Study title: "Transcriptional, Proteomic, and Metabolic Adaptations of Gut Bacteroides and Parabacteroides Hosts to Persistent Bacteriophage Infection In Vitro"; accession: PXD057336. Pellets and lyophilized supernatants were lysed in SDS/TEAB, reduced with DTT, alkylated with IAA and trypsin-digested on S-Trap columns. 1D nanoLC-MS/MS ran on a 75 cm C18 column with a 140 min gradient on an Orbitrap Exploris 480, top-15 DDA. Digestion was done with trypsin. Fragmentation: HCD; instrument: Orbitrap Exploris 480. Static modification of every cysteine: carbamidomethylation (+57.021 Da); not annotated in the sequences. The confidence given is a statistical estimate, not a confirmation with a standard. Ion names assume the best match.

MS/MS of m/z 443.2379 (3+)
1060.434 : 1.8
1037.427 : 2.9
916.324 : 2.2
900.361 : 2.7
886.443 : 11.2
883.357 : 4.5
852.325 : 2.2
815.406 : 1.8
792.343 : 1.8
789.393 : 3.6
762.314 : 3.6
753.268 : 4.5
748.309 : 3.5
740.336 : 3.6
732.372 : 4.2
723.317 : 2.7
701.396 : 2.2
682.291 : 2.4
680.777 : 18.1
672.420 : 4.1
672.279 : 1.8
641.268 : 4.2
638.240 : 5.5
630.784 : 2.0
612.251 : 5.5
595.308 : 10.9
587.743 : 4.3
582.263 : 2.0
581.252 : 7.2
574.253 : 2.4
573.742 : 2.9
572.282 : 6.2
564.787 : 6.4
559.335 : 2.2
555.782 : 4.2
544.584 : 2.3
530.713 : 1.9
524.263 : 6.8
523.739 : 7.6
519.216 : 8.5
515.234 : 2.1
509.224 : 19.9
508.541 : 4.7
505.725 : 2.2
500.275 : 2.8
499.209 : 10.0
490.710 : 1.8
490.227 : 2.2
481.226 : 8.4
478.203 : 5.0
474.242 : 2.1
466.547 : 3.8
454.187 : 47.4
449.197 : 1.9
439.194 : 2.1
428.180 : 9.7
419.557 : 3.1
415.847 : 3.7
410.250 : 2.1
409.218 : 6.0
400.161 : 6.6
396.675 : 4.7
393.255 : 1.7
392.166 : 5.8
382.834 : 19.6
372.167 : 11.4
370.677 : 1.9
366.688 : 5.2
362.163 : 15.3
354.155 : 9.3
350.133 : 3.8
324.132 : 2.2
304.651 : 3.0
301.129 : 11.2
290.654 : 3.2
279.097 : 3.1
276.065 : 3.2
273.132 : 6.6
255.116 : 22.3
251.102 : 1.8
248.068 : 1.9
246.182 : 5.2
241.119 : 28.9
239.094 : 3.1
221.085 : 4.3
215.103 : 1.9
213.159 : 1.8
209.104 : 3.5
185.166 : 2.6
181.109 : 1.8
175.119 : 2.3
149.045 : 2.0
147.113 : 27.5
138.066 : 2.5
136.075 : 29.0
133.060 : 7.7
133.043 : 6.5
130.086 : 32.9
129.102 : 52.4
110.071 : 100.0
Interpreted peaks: 175.119 is y1 +R; 409.218 is y3 +YA; 572.282 is y4 +Y; 815.406 is y6 +DK; 564.787 is y9^2 +EAL; 419.557 is y10^3 +K; 555.782 is y9-H2O^2; 136.075 is imm. Y
Possible peptides:
1. AKEALDKYYAR - 90%
Modified residues: none
Monoisotopic mass: 1326.6932 Da
Intensity explained: 8%
Cleavages seen: 6 of 10
Residues whose order the peaks leave open: E3-L5, D6-K7, Y9-A10